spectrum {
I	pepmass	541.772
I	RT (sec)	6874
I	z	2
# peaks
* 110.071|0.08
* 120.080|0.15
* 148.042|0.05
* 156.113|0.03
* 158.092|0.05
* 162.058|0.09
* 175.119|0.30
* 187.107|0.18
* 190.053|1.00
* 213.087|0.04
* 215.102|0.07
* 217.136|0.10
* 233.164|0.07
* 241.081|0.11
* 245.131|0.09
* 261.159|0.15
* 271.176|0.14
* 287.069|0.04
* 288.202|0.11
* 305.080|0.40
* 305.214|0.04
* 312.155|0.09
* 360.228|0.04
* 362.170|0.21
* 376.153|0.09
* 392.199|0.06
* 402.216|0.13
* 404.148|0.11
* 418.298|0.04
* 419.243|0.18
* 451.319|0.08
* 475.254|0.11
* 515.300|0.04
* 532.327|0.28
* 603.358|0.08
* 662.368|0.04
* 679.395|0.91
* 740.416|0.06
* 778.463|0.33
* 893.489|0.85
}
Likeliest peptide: [Acetyl]-M[Oxidation]DVFLMIR
How sure: 99%
Matched intensity: 92%; Measured neutral mass: 1081.529 Da; Order not shown by the fragments: none
Fragment assignments: {"y1": 175.119, "y2": 288.202, "y3": 419.243, "y4": 532.327, "y5": 679.395, "y6": 778.463, "y7": 893.489, "b1": 190.053, "b2": 305.080, "b3": 404.148, "y1-NH3": 158.092, "y2-NH3": 271.176, "y3-NH3": 402.216, "y4-NH3": 515.300, "y5-NH3": 662.368, "b2-CH4SO": 241.081, "b2-H2O": 287.069, "a1": 162.058, "a3": 376.153, "internal DV-CO": 187.107, "internal DV": 215.102, "internal LM-CO": 217.136, "internal FL-CO": 233.164, "internal LM": 245.131, "internal FL": 261.159, "internal VFL": 360.228, "internal DVF": 362.170, "internal FLM": 392.199, "internal DVFL": 475.254, "immonium F": 120.080}

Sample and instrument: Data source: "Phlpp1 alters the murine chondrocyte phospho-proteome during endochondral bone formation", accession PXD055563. The sample was obtained from Mus musculus. Sample conditions: material: chondrocytes; extract: total protein (unenriched); fraction: 11. Enzyme used for proteolysis: trypsin. Measured on Orbitrap Fusion Lumos.